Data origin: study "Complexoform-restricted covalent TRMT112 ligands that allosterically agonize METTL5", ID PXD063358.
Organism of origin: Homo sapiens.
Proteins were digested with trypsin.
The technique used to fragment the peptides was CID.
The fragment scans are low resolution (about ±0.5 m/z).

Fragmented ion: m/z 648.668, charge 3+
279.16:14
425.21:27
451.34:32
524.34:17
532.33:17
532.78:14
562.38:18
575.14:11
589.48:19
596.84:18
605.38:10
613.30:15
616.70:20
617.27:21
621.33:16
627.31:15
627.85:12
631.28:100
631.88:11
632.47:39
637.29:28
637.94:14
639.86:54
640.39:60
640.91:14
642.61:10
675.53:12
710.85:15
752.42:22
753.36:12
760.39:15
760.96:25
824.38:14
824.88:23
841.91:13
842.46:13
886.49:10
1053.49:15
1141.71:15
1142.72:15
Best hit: K(+304.21)EISEGDEVEVYSR
How sure: 90%
Molecular formula: C77[13C]7H135N19[15N]2O31; Matched intensity: 24%; Bond coverage: 8 of 13; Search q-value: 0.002; From protein: RNA-binding protein FXR1 (FXR1, P51114); Position in protein: 57-70; Species: Homo sapiens; Observed mass: 1942.982 Da; Residues the ladder does not order: K1-E2, S4-E5, G6-D7, V9-E10, S13-R14
Annotated peaks: 425.21: y3+, 524.34: y4+, 532.33: b7++, 562.38: b2+, 596.84: b8++, 675.53: b3+, 710.85: b10++, 752.42: y6+, 753.36: y6+ isotope, 760.39: b11++, 841.91: b12++, 1053.49: y9+